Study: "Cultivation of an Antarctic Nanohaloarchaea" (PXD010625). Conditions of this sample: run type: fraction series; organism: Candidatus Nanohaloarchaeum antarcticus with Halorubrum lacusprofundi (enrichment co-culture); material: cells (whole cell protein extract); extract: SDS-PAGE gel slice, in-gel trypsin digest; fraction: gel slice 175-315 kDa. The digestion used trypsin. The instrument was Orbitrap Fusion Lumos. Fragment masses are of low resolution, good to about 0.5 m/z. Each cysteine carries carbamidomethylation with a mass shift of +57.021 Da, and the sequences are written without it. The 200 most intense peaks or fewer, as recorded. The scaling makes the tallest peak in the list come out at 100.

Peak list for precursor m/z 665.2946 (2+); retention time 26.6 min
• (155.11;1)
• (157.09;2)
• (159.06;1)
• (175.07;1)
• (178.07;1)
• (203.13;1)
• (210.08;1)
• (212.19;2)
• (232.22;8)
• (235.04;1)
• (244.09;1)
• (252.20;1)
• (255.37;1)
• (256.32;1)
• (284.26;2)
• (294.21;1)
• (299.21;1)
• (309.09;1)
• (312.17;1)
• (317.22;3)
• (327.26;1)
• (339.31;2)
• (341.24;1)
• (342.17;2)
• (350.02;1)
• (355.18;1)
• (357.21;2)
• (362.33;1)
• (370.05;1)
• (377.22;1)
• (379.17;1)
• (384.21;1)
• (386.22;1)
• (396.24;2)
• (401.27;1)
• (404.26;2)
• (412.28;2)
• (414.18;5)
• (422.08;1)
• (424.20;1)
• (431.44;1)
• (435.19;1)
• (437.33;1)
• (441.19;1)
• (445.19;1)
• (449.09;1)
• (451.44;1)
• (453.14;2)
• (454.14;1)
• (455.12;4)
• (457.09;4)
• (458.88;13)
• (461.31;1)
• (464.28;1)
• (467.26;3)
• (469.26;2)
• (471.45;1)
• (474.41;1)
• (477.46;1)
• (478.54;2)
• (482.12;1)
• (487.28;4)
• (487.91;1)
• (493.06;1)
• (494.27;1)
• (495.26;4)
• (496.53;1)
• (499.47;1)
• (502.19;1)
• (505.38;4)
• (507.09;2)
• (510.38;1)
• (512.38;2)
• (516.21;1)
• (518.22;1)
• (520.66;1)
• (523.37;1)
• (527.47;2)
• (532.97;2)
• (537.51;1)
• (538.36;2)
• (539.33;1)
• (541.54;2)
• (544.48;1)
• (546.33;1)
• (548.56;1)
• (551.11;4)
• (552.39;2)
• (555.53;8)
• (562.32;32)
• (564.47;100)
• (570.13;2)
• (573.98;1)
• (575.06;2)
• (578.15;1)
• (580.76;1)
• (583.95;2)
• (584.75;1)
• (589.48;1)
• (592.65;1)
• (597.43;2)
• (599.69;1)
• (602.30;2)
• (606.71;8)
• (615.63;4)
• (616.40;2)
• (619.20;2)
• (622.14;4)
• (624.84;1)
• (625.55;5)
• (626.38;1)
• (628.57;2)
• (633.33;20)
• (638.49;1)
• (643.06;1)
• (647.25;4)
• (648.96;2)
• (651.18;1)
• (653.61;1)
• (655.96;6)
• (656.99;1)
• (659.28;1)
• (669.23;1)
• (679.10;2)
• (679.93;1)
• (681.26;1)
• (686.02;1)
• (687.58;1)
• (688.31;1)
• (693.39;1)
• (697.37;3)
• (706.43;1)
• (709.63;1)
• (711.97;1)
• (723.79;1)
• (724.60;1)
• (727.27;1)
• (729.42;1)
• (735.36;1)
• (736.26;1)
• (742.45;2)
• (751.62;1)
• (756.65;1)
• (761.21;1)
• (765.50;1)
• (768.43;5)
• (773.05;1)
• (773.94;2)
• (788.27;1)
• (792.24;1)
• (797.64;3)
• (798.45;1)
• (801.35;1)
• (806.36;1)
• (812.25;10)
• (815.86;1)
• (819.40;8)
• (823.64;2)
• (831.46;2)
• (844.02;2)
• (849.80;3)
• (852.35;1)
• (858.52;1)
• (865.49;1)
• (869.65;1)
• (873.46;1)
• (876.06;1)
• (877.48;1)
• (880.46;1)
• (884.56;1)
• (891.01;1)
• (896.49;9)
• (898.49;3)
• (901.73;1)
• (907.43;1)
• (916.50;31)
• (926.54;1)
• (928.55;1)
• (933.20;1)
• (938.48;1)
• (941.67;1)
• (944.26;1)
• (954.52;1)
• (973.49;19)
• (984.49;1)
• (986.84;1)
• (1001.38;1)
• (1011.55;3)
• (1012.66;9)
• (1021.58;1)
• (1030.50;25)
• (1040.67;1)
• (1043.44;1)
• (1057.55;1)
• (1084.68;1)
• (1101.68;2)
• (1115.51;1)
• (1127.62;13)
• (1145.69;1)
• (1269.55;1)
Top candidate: SDPGGPWAGTGDGR - high
Mods: none | Intensity explained: 50% | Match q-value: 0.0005 | Precursor neutral mass: 1328.575 Da | Order not shown by the fragments: S1-D2, T10-D12, G13-R14
Peak annotations:
- y2, 232.22
- y5, 505.38
- y6, 562.32
- y7, 633.33
- y7++, 317.22
- y8, 819.40
- y9, 916.50
- y9++, 458.88
- y10, 973.49
- y11, 1030.50
- y12, 1127.62
- y12++, 564.47
- b5, 414.18
- b7, 697.37
- b8, 768.43
- y11-H2O, 1012.66